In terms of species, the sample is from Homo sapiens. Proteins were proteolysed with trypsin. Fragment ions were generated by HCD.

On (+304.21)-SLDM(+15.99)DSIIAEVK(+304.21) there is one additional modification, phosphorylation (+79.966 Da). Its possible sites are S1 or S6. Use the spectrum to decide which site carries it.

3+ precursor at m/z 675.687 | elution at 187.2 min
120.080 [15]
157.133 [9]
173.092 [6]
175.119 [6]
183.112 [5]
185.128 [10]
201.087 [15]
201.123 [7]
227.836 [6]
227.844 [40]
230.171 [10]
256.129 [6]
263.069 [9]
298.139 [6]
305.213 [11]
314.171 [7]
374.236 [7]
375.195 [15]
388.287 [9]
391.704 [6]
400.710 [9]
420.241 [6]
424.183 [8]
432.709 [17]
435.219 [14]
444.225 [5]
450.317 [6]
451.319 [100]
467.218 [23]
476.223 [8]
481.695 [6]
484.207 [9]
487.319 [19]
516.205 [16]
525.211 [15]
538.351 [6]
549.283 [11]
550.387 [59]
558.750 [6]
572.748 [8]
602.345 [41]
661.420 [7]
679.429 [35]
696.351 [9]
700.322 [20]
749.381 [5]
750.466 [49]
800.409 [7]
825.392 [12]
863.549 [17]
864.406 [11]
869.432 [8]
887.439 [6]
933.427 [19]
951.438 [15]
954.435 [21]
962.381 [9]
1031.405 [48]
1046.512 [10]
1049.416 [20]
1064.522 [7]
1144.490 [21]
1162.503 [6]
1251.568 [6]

The ions b3+ at 700.322 and b5+ at 962.381 fit S1 and not S6. The modified site is S1, giving (+304.21)-S(+79.97)LDM(+15.99)DSIIAEVK(+304.21).

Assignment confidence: very high
Fragment ions: 451.319 is y1+, 550.387 is y2+, 750.466 is y4+, 1031.405 is b6-H2O+, 602.345 is b3-H3PO4+, 679.429 is y3+, 1144.490 is b7-H2O+, 700.322 is b3+, 1049.416 is b6+, 487.319 is b2-H3PO4+, 863.549 is y5+, 951.438 is b6-H3PO4+, 201.087 is AE internal, 305.213 is intact tag, 864.406 is b5-H3PO4+, 185.128 is IA internal, 263.069 is DM(+15.99) internal, 962.381 is b5+, 157.133 is IA-CO internal, 201.123 is SI internal, 661.420 is y3-H2O+, 314.171 is IAE internal, 1064.522 is b7-H3PO4+, 1162.503 is b7+, 173.092 is AE-CO internal, 749.381 is b4-H3PO4+, 183.112 is SI-H2O internal